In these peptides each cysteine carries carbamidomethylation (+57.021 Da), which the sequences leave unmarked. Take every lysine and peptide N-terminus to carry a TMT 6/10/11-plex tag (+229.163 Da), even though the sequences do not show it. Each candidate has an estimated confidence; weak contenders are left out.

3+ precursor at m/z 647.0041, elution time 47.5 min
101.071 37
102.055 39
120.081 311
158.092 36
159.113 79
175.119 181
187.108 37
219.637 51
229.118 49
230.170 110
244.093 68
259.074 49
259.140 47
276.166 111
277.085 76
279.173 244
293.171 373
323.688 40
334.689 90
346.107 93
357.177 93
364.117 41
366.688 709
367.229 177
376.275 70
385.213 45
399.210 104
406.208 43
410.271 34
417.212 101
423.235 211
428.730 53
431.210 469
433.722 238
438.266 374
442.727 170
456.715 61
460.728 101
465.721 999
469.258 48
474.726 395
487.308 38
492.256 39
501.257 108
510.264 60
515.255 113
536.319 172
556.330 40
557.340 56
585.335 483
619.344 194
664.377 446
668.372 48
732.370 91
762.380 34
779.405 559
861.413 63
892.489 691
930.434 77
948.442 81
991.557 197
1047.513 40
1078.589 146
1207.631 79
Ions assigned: y1 (175.12); y2 (276.17); y3 (423.24); y4 (536.32); y5 (664.38); y6 (779.41); y7 (892.49); y8 (991.56); y9 (1078.59); y10 (1207.63); b1 (367.23); b2 (438.27); b2++ (219.64); b3 (585.34); b3++ (293.17); b4 (732.37); b4++ (366.69); b5 (861.41); b5++ (431.21); b6 (948.44); b6++ (474.73); b7 (1047.51); y1-NH3 (158.09); y2-NH3 (259.14); y3-NH3 (406.21); y5-H2O++ (323.69); y6-NH3 (762.38); b4-CH4SO (668.37); b6-H2O (930.43); b6-H2O++ (465.72); b7-H2O++ (515.26); a2 (410.27); a3 (557.34); internal SV-CO (159.11); internal SV (187.11); internal LD (229.12); internal DQ (244.09); internal M[Oxidation]E-H2O (259.07); internal M[Oxidation]E (277.09); internal M[Oxidation]ES-H2O (346.11); internal LDQ (357.18); internal M[Oxidation]ES (364.12); Q immonium (101.07); E immonium (102.06); F immonium (120.08); tag ion (230.17)
Putative IDs:
* HAFM[Oxidation]ESVLDQLFTR (confidence 0.99)
Modifications: oxidation on M4
Elemental formula: C84[13C]4H136N21[15N]O25S
Calculated mass: 1937.9872 Da
Bonds covered: 13 of 13
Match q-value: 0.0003
Source protein: Cyclic nucleotide-binding domain-containing protein (E8L03_01095, A0ABX6NDD5)
Residues: 126-139
Protein's organism: Oceanidesulfovibrio marinus
Measured neutral mass: 1937.990 Da

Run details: Source organism: Oceanidesulfovibrio marinus. Sample details: run type: fraction series; strain: CS1; material: cells. Proteolysis: trypsin. How were the spectra acquired? On Q Exactive Plus, using HCD.